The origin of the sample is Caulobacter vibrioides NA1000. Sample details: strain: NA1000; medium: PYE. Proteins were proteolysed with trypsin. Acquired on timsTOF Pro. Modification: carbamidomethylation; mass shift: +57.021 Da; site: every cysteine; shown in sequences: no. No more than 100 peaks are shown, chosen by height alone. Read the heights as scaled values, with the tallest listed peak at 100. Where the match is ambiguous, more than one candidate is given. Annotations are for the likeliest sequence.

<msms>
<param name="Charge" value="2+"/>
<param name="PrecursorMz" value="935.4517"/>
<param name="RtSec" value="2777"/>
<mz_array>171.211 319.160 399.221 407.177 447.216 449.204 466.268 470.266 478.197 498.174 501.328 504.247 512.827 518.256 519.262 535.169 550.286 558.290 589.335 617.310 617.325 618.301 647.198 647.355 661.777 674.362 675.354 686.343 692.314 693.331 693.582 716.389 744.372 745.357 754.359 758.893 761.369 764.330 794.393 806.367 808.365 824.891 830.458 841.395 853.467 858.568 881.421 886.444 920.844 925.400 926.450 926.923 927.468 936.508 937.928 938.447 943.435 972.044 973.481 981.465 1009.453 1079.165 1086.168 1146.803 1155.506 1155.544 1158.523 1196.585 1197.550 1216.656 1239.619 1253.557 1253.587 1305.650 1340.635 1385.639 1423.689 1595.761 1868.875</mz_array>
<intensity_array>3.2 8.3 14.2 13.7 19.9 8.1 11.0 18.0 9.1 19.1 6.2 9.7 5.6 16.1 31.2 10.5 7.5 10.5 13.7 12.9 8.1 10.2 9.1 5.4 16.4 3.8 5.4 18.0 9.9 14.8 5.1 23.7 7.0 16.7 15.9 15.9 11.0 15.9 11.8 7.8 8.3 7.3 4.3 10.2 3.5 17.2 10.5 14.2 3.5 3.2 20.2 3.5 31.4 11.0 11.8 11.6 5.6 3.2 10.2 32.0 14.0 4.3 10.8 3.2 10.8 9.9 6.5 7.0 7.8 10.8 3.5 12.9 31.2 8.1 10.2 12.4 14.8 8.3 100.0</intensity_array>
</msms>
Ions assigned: 319.16 [y3] | 447.22 [b4] | 518.26 [b5] | 589.34 [a6] | 617.33 [b6] | 674.36 [b7] | 692.31 [y6] | 745.36 [y7-H2O] | 761.37 [b8] | 841.40 [y16-H2O++] | 926.45 [prec-H2O++] | 926.92 [prec-NH3++] | 943.44 [b10-NH3] | 981.47 [y9] | 1253.59 [y12] | 1423.69 [y14]
Candidates:
1) VAFEAVGSQAFAPFEDGK, 90%
Mods: none | Chemical formula: C86H124N20O27 | Monoisotopic mass: 1868.8945 Da | Cleavages seen: 8 of 17 | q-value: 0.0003 | Protein: DNA transformation protein tfoX (tfoX, A0A0H3C591) | Order not shown by the fragments: V1-E4, A10-A12, P13-E15, D16-K18